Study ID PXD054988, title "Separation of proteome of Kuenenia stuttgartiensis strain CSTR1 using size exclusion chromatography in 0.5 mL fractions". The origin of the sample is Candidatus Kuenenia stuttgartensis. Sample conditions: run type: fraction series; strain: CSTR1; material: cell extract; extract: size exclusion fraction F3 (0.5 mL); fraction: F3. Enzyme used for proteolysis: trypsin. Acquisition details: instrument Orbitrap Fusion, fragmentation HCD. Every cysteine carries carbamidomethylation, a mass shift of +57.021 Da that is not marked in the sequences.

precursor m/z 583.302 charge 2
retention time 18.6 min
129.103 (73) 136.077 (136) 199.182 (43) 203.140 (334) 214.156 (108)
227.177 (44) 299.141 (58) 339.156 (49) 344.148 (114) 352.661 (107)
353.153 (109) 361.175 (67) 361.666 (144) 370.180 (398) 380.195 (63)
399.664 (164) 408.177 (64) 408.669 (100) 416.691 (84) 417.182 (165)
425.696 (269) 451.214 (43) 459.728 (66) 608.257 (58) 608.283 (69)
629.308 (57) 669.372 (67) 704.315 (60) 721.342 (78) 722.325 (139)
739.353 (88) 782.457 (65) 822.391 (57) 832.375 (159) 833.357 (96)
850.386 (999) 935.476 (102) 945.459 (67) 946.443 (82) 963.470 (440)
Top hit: ELHGGNNQILA [very strong, 99%]
Modifications: none
Explained intensity: 66%
Cleavages seen: 5 of 10
Protein match: Methyl-accepting chemotaxis protein-like protein (mcp, Q1PXN8)
Position in protein: 349-359
Observed mass: 1164.589 Da
Peptide ends: one end was not made by the enzyme
Order not shown by the fragments: E1-H3, G4-N6, L10-A11
Ions assigned:
y(2) 203.140
b(3) 380.195
b(6) 608.283
b(7) 722.325
b(7)^2 361.666
b(8) 850.386
b(8)^2 425.696
b(9) 963.470
b(7)-H2O 704.315
b(7)-H2O^2 352.661
b(7)-NH3^2 353.153
b(8)-H2O 832.375
b(8)-NH3 833.357
b(8)-H2O^2 416.691
b(8)-NH3^2 417.182
b(9)-H2O 945.459
b(9)-NH3 946.443
a(8) 822.391
a(9) 935.476
int IL-CO 199.182
int IL 227.177